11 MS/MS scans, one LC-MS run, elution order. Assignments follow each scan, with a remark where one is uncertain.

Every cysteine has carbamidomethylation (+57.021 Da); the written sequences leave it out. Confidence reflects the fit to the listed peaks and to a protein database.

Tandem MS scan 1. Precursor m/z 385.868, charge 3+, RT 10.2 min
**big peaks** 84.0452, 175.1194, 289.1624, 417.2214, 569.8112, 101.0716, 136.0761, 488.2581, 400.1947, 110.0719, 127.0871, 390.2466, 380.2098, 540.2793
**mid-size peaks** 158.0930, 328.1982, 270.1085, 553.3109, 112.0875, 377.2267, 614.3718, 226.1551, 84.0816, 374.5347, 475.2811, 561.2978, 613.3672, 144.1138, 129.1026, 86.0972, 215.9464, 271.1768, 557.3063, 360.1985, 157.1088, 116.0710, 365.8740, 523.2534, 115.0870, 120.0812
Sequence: K(+43.01)VGPDQAQGGR - 65% or (+43.01)-KVGPDQAQGGR - 20% or something unlisted - 15%
The site of the modification is ambiguous.
Assignments (first sequence):
m/z 175.1194: y1
m/z 289.1624: y3
m/z 417.2214: y4
m/z 488.2581: y5
m/z 271.1768: b2
m/z 328.1982: b3
m/z 540.2793: b5
m/z 157.1088: y1-H2O
m/z 158.0930: y1-NH3
m/z 400.1947: y4-NH3
m/z 127.0871: b2-H2O²⁺
m/z 523.2534: b5-NH3
m/z 144.1138: a1
m/z 270.1085: int GPD
m/z 84.0452: immonium Q-NH3
m/z 101.0716: immonium Q
m/z 112.0875: immonium R-NH3

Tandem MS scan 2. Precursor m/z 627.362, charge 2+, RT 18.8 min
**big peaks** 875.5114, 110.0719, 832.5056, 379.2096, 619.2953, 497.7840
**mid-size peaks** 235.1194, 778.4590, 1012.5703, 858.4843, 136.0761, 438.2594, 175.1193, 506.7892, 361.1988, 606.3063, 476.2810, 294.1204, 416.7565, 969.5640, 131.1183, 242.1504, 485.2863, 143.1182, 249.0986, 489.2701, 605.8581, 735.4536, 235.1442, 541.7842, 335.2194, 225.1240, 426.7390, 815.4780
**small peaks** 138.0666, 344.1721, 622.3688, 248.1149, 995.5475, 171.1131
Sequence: IQHPGVYK(+43.01)LR - 85% or something unlisted - 15%
Bond coverage: 5 of 9
Assignments:
m/z 175.1193: y1
m/z 622.3688: y4
m/z 778.4590: y6
m/z 875.5114: y7
m/z 438.2594: y7²⁺
m/z 1012.5703: y8
m/z 506.7892: y8²⁺
m/z 242.1504: b2
m/z 379.2096: b3
m/z 858.4843: y7-NH3
m/z 995.5475: y8-NH3
m/z 225.1240: b2-NH3
m/z 361.1988: b3-H2O
m/z 235.1194: int HP
m/z 110.0719: immonium H
m/z 136.0761: immonium Y

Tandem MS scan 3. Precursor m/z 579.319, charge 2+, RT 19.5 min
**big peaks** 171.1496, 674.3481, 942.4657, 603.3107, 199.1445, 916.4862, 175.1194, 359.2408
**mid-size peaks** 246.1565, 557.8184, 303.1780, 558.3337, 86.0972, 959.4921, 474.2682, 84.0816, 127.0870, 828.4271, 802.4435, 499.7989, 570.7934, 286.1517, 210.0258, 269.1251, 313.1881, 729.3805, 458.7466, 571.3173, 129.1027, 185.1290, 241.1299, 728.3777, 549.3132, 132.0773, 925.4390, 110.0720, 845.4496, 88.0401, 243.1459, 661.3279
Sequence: VVNK(+43.01)AEDLAR - 90%
Bond coverage: 8 of 9
Assignments:
m/z 175.1194: y1
m/z 246.1565: y2
m/z 359.2408: y3
m/z 474.2682: y4
m/z 603.3107: y5
m/z 674.3481: y6
m/z 845.4496: y7
m/z 959.4921: y8
m/z 199.1445: b2
m/z 313.1881: b3
m/z 828.4271: y7-NH3
m/z 942.4657: y8-NH3
m/z 171.1496: a2
m/z 185.1290: int LA
m/z 243.1459: int K(+43.01)A
m/z 286.1517: int NK(+43.01)
m/z 86.0972: immonium L/I
m/z 88.0401: immonium D

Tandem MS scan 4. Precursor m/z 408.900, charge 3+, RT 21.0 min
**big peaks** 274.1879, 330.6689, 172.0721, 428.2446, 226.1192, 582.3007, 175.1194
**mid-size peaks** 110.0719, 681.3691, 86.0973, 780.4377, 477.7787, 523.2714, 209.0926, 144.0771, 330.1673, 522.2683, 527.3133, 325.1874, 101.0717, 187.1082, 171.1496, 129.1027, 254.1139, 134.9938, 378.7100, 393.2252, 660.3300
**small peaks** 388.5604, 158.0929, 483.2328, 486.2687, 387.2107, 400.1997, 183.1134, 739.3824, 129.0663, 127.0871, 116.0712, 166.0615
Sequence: (+43.01)-QVVVNRPDVR - 90%
Bond coverage: 7 of 9
Assignments:
m/z 175.1194: y1
m/z 274.1879: y2
m/z 486.2687: y4
m/z 378.7100: y6²⁺
m/z 428.2446: y7²⁺
m/z 477.7787: y8²⁺
m/z 527.3133: y9²⁺
m/z 172.0721: b1
m/z 158.0929: y1-NH3
m/z 739.3824: y6-NH3
m/z 254.1139: b2-NH3
m/z 144.0771: a1
m/z 483.2328: int NRPD
m/z 101.0717: immonium Q

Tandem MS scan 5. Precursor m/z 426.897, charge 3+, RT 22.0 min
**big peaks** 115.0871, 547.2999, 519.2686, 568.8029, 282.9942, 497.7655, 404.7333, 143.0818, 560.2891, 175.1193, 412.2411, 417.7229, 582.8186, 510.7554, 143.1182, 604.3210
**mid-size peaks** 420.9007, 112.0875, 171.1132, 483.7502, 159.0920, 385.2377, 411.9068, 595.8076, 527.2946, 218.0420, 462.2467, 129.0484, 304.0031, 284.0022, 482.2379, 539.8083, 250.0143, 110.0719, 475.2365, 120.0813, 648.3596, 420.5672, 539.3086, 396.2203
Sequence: (+43.01)-AAVADWYKRR - 30% or AAVADWYK(+43.01)RR - 20% or something unlisted - 50%
The site of the modification is ambiguous.
Assignments (first sequence):
m/z 175.1193: y1
m/z 404.7333: y5²⁺
m/z 462.2467: y6²⁺
m/z 497.7655: y7²⁺
m/z 547.2999: y8²⁺
m/z 582.8186: y9²⁺
m/z 396.2203: y5-NH3²⁺
m/z 112.0875: immonium R-NH3
m/z 159.0920: immonium W

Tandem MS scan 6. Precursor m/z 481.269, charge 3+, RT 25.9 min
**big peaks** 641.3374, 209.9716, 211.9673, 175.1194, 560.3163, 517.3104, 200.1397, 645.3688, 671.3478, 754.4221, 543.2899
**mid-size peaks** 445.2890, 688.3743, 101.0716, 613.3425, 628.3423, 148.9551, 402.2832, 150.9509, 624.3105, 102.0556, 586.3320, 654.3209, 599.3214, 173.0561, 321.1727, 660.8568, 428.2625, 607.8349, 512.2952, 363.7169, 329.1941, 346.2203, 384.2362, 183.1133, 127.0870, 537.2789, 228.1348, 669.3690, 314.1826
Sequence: NLRQELQDVK(+43.01)R - 90%
Bond coverage: 9 of 10
Assignments:
m/z 175.1194: y1
m/z 346.2203: y2
m/z 445.2890: y3
m/z 560.3163: y4
m/z 688.3743: y5
m/z 607.8349: y9²⁺
m/z 228.1348: b2
m/z 384.2362: b3
m/z 512.2952: b4
m/z 641.3374: b5
m/z 321.1727: b5²⁺
m/z 754.4221: b6
m/z 329.1941: y2-NH3
m/z 428.2625: y3-NH3
m/z 543.2899: y4-NH3
m/z 671.3478: y5-NH3
m/z 599.3214: y9-NH3²⁺
m/z 624.3105: b5-NH3
m/z 200.1397: a2
m/z 613.3425: a5
m/z 101.0716: immonium Q
m/z 102.0556: immonium E

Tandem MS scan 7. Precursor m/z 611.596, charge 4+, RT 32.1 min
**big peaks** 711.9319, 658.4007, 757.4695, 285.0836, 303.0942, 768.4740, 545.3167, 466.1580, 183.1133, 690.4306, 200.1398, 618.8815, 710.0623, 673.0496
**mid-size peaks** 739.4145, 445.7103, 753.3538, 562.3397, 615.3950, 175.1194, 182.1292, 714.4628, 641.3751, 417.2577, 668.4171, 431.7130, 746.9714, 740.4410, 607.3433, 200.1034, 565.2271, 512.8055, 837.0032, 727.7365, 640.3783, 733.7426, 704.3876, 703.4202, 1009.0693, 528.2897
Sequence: QVAQTENHLSVLVGRK(+43.01)PSAIPR - 90%
Bond coverage: 11 of 21
Assignments:
m/z 175.1194: y1
m/z 640.3783: y6
m/z 512.8055: y9²⁺
m/z 562.3397: y10²⁺
m/z 618.8815: y11²⁺
m/z 668.4171: y12²⁺
m/z 711.9319: y13²⁺
m/z 768.4740: y14²⁺
m/z 837.0032: y15²⁺
m/z 1009.0693: y18²⁺
m/z 673.0496: y18³⁺
m/z 739.4145: y20³⁺
m/z 703.4202: y13-NH3²⁺
m/z 753.3538: b7-H2O
m/z 445.7103: b8-H2O²⁺
m/z 200.1398: a2
m/z 607.3433: precursor-NH3⁴⁺

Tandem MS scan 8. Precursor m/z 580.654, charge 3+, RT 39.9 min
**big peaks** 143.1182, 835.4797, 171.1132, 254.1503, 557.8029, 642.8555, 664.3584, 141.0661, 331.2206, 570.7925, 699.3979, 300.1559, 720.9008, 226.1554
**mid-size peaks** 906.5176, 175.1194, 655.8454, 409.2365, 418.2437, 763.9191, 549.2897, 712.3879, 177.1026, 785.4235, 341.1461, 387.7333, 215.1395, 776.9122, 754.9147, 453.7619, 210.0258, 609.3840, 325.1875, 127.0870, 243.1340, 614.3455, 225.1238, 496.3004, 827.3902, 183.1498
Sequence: no reliable match

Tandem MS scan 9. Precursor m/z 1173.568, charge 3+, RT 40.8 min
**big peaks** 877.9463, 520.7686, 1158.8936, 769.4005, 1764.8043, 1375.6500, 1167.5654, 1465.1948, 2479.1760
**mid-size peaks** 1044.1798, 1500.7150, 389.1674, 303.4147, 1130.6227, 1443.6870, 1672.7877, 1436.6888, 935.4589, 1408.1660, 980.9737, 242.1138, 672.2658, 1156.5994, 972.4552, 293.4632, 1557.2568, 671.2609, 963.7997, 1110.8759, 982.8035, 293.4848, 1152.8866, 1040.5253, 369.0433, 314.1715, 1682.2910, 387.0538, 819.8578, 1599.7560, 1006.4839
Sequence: TSAELAGGPYTGTGTREDLGQTVTDRN(+0.98)GNYIFR - 60% or something unlisted - 40%
Assignments:
m/z 769.4005: y6
m/z 1040.5253: y8
m/z 520.7686: y8²⁺
m/z 877.9463: y15²⁺
m/z 935.4589: y16²⁺
m/z 1110.8759: y31³⁺
m/z 389.1674: b4
m/z 1764.8043: b18
m/z 2479.1760: b25
m/z 1375.6500: b27²⁺
m/z 1672.7877: b32²⁺
m/z 1408.1660: y25-NH3²⁺
m/z 1436.6888: y26-NH3²⁺
m/z 1465.1948: y27-NH3²⁺
m/z 1500.7150: y28-NH3²⁺
m/z 1557.2568: y29-NH3²⁺
m/z 242.1138: b3-H2O
m/z 1167.5654: precursor-H2O³⁺
m/z 314.1715: int AEL

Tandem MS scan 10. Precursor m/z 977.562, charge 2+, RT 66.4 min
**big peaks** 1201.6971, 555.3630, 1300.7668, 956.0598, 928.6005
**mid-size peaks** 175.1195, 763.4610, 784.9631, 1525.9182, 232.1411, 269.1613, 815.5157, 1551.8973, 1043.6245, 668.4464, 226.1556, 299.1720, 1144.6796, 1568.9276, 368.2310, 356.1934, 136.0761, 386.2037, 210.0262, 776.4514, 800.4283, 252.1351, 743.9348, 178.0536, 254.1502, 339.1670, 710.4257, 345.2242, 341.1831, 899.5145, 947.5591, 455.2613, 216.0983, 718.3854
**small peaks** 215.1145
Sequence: LGQSPK(+43.01)VGTDLFLPLLGR - 90%
Bond coverage: 13 of 17
Assignments:
m/z 175.1195: y1
m/z 232.1411: y2
m/z 345.2242: y3
m/z 555.3630: y5
m/z 668.4464: y6
m/z 815.5157: y7
m/z 928.6005: y8
m/z 1043.6245: y9
m/z 1144.6796: y10
m/z 1201.6971: y11
m/z 1300.7668: y12
m/z 1568.9276: y14
m/z 784.9631: y14²⁺
m/z 299.1720: b3
m/z 386.2037: b4
m/z 215.1145: y2-NH3
m/z 1551.8973: y14-NH3
m/z 776.4514: y14-NH3²⁺
m/z 216.0983: int QS
m/z 269.1613: int PK(+43.01)
m/z 356.1934: int SPK(+43.01)
m/z 368.2310: int PK(+43.01)V
m/z 455.2613: int SPK(+43.01)V

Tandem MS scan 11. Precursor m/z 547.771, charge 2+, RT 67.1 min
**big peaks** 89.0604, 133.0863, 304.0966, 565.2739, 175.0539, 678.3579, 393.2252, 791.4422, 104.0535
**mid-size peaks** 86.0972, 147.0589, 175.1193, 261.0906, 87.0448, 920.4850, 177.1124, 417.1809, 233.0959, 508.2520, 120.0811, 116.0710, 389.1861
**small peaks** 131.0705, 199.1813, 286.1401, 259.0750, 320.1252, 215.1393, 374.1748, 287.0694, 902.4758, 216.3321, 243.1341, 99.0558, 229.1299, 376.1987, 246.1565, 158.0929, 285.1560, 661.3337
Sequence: (+43.01)-MELLGDFAR - 90%
Bond coverage: 8 of 8
Assignments:
m/z 175.1193: y1
m/z 246.1565: y2
m/z 393.2252: y3
m/z 508.2520: y4
m/z 565.2739: y5
m/z 678.3579: y6
m/z 791.4422: y7
m/z 920.4850: y8
m/z 175.0539: b1
m/z 304.0966: b2
m/z 417.1809: b3
m/z 158.0929: y1-NH3
m/z 229.1299: y2-NH3
m/z 376.1987: y3-NH3
m/z 661.3337: y6-NH3
m/z 902.4758: y8-H2O
m/z 147.0589: a1
m/z 389.1861: a3
m/z 215.1393: int EL-CO
m/z 243.1341: int EL
m/z 286.1401: int LGD
m/z 320.1252: int GDF
m/z 86.0972: immonium L/I
m/z 104.0535: immonium M
m/z 120.0811: immonium F

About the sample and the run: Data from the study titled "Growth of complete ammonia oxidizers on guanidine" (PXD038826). Sample species: Candidatus Nitrospira inopinata. Proteolysis was carried out with trypsin. Instrument: Q Exactive HF; fragmentation: HCD.